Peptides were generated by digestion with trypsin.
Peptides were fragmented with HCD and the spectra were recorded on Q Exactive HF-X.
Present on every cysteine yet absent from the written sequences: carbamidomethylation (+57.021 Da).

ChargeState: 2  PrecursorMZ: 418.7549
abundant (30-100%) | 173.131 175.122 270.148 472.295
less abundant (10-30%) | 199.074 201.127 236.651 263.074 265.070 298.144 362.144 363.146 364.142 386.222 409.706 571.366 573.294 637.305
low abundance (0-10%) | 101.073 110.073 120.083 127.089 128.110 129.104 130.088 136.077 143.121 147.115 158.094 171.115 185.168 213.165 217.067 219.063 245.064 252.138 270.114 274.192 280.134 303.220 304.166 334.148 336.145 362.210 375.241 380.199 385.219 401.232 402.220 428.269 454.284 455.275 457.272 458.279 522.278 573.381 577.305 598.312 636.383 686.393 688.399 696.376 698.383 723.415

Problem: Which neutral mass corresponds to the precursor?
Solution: Result 835.495 Da; calc: (m/z − 1.00728) × 2.

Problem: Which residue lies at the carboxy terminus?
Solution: Lysine, i.e. K.

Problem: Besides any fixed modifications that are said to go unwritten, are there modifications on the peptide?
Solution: No, nothing to report.

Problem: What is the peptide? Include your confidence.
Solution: LSDKFVK
Reliability: good

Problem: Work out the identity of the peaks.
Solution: 120.083 is imm. F, 129.104 is y1-H2O, 130.088 is y1-NH3, 147.115 is y1, 173.131 is a2, 201.127 is b2, 298.144 is b3-H2O, 362.210 is y6 2+, 636.383 is y5, 723.415 is y6
Probably mixed in: M[Oxidation]DVPTVR (2+), giving 175.122 is y1, 263.074 is b2, 274.192 is y2, 362.144 is b3, 375.241 is y3, 472.295 is y4, 571.366 is y5, 686.393 is y6